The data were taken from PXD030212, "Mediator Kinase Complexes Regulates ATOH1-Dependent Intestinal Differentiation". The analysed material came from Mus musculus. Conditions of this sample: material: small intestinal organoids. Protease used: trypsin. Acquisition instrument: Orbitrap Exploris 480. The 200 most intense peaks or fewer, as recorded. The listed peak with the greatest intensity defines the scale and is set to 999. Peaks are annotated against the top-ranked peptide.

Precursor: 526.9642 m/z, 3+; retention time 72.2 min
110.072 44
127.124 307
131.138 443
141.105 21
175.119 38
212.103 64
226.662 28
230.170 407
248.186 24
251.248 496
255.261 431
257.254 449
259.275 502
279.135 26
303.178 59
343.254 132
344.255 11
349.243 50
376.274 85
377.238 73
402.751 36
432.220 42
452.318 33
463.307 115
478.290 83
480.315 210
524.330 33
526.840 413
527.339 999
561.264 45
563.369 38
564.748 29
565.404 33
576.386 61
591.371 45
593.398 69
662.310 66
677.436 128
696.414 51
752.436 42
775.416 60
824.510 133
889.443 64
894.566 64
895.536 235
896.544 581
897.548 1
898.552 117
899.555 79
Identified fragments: 175.119 -> y1, 303.178 -> y2, 432.220 -> y3, 561.264 -> y4, 662.310 -> y5, 889.443 -> y7, 343.254 -> b1, 480.315 -> b2, 593.398 -> b3, 402.751 -> b5++, 452.318 -> a2, 565.404 -> a3, 110.072 -> imm. H, 230.170 -> intact tag, 127.124 -> tag reporter, 131.138 -> tag reporter, 344.255 -> b1 isotope
Peptide: (tmt)-LHLPNLTEEQR, confident
Mods: a TMT 6/10/11-plex tag on the N-terminus
Elemental formula: C66[13C]4H116N19[15N]O21
Precursor error: -1.3 ppm
Matched intensity: 27%
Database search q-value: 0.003
Source protein: Immunoglobulin G-binding protein A (spa, P38507)
Residues: 286-296
Observed mass: 1577.871 Da
Residues whose order the peaks leave open: none